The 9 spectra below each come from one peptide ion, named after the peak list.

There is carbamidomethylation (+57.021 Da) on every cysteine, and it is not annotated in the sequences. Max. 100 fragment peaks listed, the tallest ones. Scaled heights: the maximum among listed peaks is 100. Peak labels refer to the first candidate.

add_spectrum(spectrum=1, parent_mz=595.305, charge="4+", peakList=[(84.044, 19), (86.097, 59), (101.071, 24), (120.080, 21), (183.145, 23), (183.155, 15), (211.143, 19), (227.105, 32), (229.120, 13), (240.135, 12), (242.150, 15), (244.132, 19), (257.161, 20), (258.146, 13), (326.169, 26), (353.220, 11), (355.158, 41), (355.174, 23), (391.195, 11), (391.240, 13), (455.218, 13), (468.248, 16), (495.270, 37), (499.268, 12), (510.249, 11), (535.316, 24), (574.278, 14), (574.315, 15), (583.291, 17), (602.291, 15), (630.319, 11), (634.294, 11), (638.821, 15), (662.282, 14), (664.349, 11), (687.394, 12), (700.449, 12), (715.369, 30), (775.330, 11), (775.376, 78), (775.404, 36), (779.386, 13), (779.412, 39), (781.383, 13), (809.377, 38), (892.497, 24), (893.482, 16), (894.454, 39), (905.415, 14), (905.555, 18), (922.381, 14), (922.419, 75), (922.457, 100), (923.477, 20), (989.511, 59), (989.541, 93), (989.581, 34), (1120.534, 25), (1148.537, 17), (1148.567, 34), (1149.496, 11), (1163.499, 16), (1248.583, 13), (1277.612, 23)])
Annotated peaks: 535.32 y4 | 779.39 y6 +DE | 989.54 y8 +PL | 495.27 y8^2 | 499.27 b4 | 775.38 b6 +FE | 922.46 b7 +F | 510.25 b8^2 +P | 1148.54 b9 +E | 257.16 y2-H2O | 258.15 y2-NH3 | 905.42 b7-NH3 | 894.45 a7 | 326.17 int(PLD) | 455.22 int(PLDE) | 468.25 int(PEQL) | 715.37 int(PLDEFL) | 84.04 imm(E-H2O) | 86.10 imm(L/I) | 101.07 imm(Q) | 120.08 imm(F)
Suggested sequence: INDRFEFPEQLPLDEFLQK, 90%
Bond coverage: 8 of 18 | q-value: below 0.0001 | From protein: Ubiquitin carboxyl-terminal hydrolase 7 (USP7, Q93009) | Taxon: Homo sapiens

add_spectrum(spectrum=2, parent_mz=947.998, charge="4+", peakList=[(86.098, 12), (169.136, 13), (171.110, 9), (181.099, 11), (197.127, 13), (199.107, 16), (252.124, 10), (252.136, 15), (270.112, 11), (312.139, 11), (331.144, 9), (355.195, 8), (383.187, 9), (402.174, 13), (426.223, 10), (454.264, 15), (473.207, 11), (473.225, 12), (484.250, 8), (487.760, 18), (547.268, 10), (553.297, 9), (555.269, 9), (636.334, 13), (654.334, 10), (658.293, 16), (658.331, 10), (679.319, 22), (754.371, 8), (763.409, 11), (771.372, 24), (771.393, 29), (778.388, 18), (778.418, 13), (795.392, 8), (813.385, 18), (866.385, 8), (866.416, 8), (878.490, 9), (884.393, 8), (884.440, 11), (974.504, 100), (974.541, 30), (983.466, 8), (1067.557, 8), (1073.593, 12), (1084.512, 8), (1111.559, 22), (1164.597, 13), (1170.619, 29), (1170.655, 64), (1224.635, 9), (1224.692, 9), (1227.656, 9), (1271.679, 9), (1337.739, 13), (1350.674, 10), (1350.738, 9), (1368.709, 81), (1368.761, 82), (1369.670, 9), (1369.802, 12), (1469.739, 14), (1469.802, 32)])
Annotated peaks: 679.32 y6 | 778.39 y7 +V | 974.50 y9 +PV | 487.76 y9^2 | 1073.59 y10 +V | 1170.62 y11 +P | 1271.68 y12 +T | 636.33 y12^2 | 1368.71 y13 +P | 1469.80 y14 +T | 331.14 b3 +AMQ | 402.17 b4 +A | 473.23 b5 +A | 658.29 b7 +GQ | 771.37 b8 +I | 1111.56 b12 | 1224.64 b13 +L | 1337.74 b14 +L | 1350.74 y13-H2O | 181.10 int(PT-H2O) | 197.13 int(PV) | 199.11 int(PT) | 454.26 int(PATAL) | 553.30 int(PDGLAV) | 86.10 imm(L/I)
Suggested sequence: AMQAAGQIPATALLPTMTPDGLAVTPTPVPVVGSQMTR, 90%
Bond coverage: 16 of 37 | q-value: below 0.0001 | From protein: Splicing factor U2AF 65 kDa subunit (U2AF2, P26368) | Taxon: Homo sapiens

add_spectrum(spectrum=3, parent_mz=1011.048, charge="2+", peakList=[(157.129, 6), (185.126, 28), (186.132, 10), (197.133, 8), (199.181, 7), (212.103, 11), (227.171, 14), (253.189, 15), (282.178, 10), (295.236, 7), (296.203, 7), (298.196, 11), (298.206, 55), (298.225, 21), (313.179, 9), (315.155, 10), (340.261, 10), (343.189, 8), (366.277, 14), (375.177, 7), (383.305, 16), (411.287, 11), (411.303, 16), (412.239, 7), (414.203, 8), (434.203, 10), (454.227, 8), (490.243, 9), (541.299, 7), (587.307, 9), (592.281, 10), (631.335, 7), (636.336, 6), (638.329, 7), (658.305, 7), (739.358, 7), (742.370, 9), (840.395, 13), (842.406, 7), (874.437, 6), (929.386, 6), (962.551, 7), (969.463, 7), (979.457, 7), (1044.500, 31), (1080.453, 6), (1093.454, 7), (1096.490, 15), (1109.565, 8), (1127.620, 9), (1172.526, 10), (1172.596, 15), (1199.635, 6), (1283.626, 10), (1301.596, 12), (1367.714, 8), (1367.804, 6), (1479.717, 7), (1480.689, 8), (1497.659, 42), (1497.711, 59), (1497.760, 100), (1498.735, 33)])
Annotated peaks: 592.28 y5 | 739.36 y6 +F | 840.40 y7 +T | 1044.50 y9 +GF | 1301.60 y11 +EQ | 1497.71 y13 +PV | 185.13 b2 +AL | 411.30 b4 +LL | 969.46 y8-H2O | 1479.72 y13-H2O | 1480.69 y13-NH3 | 340.26 int(LLL) | 434.20 int(QGFT) | 454.23 int(PVEQ) | 186.13 b2 13C
Suggested sequence: ALLLLPVEQGFTFSGICR, 90%
Bond coverage: 8 of 17 | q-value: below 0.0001 | From protein: Polynucleotide 5'-hydroxyl-kinase NOL9 (NOL9, Q5SY16) | Taxon: Homo sapiens

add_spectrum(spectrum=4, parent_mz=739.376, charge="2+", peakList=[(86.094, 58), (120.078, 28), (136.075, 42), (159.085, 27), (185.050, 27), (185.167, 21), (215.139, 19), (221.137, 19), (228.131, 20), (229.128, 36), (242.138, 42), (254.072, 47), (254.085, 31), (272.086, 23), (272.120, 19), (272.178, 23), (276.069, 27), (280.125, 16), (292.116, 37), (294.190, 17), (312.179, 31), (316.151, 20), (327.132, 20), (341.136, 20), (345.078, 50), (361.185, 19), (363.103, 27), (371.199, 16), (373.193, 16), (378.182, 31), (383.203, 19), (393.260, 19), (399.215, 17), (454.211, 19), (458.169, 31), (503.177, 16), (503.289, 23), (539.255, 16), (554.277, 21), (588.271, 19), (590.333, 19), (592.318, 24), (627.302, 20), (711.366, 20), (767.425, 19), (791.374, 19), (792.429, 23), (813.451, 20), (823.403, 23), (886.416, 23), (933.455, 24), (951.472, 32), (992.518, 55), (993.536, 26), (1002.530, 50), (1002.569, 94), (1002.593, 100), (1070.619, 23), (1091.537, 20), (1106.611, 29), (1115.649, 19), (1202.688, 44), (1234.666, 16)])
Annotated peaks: 378.18 y3 +CAK | 592.32 y5 +LT | 792.43 y7 +TV | 1002.57 y9 +PL | 1115.65 y10 +L | 1202.69 y11 +S | 276.07 b2 +DC | 363.10 b3 +S | 458.17 b4-H2O | 86.09 imm(L/I)
Suggested sequence: DCSLPLTVLTCAK, 99%
Bond coverage: 6 of 12 | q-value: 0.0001 | From protein: Cytosolic carboxypeptidase 1 (AGTPBP1, Q9UPW5) | Taxon: Homo sapiens

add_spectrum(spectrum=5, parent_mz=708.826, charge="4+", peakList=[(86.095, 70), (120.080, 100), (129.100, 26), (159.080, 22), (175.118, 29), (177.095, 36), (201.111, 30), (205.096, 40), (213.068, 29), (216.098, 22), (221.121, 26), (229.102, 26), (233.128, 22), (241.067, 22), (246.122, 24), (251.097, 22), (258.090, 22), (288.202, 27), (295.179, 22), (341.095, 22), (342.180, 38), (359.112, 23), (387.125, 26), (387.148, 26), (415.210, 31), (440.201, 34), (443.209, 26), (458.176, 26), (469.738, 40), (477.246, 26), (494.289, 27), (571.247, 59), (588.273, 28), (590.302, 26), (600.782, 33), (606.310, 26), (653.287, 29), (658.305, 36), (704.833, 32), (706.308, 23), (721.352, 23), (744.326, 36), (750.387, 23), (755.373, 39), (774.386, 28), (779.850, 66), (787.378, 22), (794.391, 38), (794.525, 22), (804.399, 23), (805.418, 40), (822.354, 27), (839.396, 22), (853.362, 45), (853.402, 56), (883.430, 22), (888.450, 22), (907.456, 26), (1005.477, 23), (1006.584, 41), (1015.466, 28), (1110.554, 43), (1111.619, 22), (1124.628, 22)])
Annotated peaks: 175.12 y1 +R | 494.29 y3 +YR | 839.40 y6 +TED | 469.74 y7^2 +V | 600.78 y9^2 +FD | 658.31 y10^2 +D | 744.33 y12^2 +GD | 779.85 y13^2 +A | 853.36 y14^2 +F | 258.09 b2 +CP | 1110.55 b10-NH3 | 86.10 imm(L/I) | 120.08 imm(F)
Suggested sequence: CPEGTKPMLIFAGDDFDVTEDYRR, 90%
Bond coverage: 10 of 23 | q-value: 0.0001 | From protein: Ribosome production factor 2 homolog (RPF2, Q9H7B2) | Taxon: Homo sapiens

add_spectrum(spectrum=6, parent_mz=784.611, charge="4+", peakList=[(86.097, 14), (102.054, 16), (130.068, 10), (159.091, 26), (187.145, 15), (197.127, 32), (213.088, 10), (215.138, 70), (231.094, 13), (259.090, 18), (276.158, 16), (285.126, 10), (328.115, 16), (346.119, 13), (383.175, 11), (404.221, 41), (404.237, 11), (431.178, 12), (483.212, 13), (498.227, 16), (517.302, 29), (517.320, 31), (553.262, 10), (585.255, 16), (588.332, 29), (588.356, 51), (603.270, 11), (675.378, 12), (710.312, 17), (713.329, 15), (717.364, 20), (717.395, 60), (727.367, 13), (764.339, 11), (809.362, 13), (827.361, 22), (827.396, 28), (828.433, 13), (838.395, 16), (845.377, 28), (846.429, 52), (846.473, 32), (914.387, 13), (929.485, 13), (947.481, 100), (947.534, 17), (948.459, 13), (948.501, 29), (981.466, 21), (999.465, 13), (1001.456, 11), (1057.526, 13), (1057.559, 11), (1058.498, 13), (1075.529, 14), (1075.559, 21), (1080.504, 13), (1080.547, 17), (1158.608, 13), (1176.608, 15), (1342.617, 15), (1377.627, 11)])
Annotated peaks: 404.22 y3 +QTR | 517.30 y4 +I | 588.36 y5 +A | 717.40 y6 +E | 846.43 y7 +E | 947.48 y8 +T | 1075.53 y9 +Q | 1176.61 y10 +T | 845.38 b7 | 999.47 b9 +PG | 1342.62 b12 +VED | 828.43 y7-H2O | 929.49 y8-H2O | 1057.53 y9-H2O | 1058.50 y9-NH3 | 838.40 y14-NH3^2 | 483.21 b4-H2O | 981.47 b9-H2O | 1080.50 b10-H2O | 713.33 b13-H2O^2 | 914.39 b16-H2O^2 | 102.05 a1 | 215.14 a2 | 431.18 int(TEEA) | 86.10 imm(L/I) | 159.09 imm(W)
Suggested sequence: EIEESKEPGVEDTEWSNTQTEEAIQTR, 90%
Bond coverage: 11 of 26 | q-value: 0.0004 | From protein: Serine/threonine-protein kinase VRK1 (VRK1, Q99986) | Taxon: Homo sapiens

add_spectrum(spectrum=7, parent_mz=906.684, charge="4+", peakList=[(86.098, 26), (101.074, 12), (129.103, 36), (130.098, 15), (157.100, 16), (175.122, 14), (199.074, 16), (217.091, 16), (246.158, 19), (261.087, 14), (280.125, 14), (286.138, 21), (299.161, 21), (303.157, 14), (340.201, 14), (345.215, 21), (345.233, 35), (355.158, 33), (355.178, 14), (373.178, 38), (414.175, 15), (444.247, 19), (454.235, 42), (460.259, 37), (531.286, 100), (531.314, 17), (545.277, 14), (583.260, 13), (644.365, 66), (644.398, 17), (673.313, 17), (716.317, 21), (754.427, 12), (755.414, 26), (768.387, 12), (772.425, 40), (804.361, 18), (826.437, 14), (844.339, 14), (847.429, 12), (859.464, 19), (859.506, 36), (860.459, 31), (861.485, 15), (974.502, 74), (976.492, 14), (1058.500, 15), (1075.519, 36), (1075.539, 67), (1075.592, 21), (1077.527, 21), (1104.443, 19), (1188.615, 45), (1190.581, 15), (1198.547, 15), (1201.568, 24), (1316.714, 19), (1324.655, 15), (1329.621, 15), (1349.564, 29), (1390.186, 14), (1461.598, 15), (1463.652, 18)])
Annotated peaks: 175.12 y1 +R | 246.16 y2 +A | 460.26 y4 +DV | 531.29 y5 +A | 644.37 y6 +I | 772.43 y7 +Q | 859.46 y8 +S | 974.50 y9 +D | 1075.54 y10 +T | 1188.62 y11 +L | 157.10 b2 +GV | 286.14 b3 +E | 373.18 b4 +S | 847.43 b8 | 754.43 y7-H2O | 755.41 y7-NH3 | 1058.50 y10-NH3 | 355.16 b4-H2O | 454.24 b5-H2O | 716.32 b7-H2O | 1349.56 b12-H2O | 129.10 a2 | 86.10 imm(L/I)
Suggested sequence: GVESVFDIMEMEDEERNALLQLTDSQIADVAR, 90%
Bond coverage: 14 of 31 | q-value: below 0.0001 | From protein: U5 small nuclear ribonucleoprotein 200 kDa helicase (SNRNP200, O75643) | Taxon: Homo sapiens

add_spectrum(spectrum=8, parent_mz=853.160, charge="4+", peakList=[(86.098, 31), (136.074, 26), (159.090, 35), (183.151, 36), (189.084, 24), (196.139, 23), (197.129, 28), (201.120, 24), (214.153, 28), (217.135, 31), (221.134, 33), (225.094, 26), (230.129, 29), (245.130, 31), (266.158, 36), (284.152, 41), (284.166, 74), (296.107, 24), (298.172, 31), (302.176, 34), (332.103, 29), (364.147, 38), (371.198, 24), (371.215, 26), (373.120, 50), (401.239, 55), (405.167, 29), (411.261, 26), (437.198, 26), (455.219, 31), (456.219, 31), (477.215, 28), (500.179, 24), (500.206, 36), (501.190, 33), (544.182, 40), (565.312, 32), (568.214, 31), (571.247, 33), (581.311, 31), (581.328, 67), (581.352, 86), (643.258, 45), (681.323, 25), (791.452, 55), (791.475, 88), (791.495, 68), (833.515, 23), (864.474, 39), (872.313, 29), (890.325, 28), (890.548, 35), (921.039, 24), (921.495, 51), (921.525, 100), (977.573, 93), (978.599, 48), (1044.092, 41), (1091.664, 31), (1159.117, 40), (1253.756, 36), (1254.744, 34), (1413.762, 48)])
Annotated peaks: 371.20 y3 +SHK | 581.35 y5 +PI | 791.48 y7 +PL | 890.55 y8 +V | 977.57 y9 +S | 1413.76 y12 +CYL | 189.08 b2 +ST | 302.18 b3 +L | 401.24 b4 +V | 284.17 b3-H2O | 332.10 int(CGN) | 364.15 int(TFD) | 373.12 int(CPD) | 411.26 int(LPIS) | 544.18 int(PDCGN) | 86.10 imm(L/I) | 136.07 imm(Y)
Suggested sequence: STLVCPDCGNVSVTFDPFCYLSVPLPISHK, 90%
Bond coverage: 9 of 29 | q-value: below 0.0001 | From protein: Ubiquitin carboxyl-terminal hydrolase 11 (USP11, P51784) | Taxon: Homo sapiens

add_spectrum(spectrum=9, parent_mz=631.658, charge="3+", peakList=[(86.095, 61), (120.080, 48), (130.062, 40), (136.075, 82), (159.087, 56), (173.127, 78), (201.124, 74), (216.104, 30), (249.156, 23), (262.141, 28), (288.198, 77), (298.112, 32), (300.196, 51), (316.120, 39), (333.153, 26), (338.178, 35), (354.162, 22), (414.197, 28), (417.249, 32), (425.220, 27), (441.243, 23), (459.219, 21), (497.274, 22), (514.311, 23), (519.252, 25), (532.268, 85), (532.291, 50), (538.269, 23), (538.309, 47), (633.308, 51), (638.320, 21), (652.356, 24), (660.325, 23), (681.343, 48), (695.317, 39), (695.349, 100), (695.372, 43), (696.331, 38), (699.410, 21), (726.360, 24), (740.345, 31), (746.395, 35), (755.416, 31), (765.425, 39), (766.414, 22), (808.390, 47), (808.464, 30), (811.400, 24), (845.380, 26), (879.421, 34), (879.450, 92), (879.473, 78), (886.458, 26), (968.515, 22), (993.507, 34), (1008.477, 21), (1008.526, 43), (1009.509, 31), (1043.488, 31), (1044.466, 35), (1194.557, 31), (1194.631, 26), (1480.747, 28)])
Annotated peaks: 288.20 y2 +IR | 417.25 y3 +E | 532.27 y4 +D | 695.35 y5 +Y | 879.45 y7 +AL | 1194.56 y9 +WE | 201.12 b2 +SL | 300.20 b3 +V | 699.41 b7 | 173.13 a2 | 86.10 imm(L/I) | 136.08 imm(Y)
Suggested sequence: SLVLTGQWEALYDEIR, 99%
Bond coverage: 8 of 15 | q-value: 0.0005 | From protein: Deoxyribose-phosphate aldolase (DERA, Q9Y315) | Taxon: Homo sapiens

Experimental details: The biological source of the sample is Homo sapiens. Proteins were digested with trypsin. Spectra from TripleTOF 5600.